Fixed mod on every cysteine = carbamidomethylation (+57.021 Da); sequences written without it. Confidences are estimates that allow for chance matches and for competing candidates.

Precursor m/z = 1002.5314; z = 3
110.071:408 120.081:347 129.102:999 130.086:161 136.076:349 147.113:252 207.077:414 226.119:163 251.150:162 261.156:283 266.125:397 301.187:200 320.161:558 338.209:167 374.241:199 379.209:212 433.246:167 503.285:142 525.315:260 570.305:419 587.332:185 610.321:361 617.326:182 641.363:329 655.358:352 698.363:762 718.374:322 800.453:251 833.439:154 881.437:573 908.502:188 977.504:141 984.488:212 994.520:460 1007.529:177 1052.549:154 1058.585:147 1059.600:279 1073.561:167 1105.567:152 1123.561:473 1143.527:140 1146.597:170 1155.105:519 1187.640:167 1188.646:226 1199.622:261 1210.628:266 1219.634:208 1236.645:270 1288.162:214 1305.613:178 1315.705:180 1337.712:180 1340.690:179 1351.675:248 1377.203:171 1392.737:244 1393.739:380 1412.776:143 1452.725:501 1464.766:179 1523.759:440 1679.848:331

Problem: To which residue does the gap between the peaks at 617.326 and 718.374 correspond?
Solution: The gap equals 101.048 and corresponds to threonine (T), which has a residue mass of 101.048.

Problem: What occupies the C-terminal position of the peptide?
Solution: Lysine, symbol K.

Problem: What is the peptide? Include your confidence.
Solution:
1) [Acetyl]-YLLHQPLSGFKGVATDIEIYTNELNK	98%

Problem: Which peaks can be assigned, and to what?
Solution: 110.071: imm(H); 120.081: imm(F); 129.102: y1-H2O+; 130.086: y1-NH3+; 136.076: imm(Y); 147.113: y1+; 226.119: internal QP; 251.150: internal LH; 261.156: y2+; 266.125: internal HQ; 374.241: y3+; 379.209: internal LHQ; 503.285: y4+; 617.326: y5+; 718.374: y6+; 881.437: y7+; 977.504: b8-NH3+; 1123.561: y9+; 1146.597: y21-NH3++; 1155.105: y21++; 1210.628: y22-NH3++; 1236.645: y10+; 1351.675: y11+; 1452.725: y12+; 1523.759: y13+; 1679.848: y15+

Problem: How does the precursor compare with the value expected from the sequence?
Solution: The calculated m/z is 1002.5255, so the error is +5.9 ppm.

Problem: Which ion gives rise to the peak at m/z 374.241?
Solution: m/z 374.241 corresponds to y3+, i.e. the last 3 residues (LNK), charge 1+.

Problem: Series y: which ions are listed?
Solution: y1, y2, y3, y4, y5, y6, y7, y9, y10, y11, y12, y13, y15 and y21.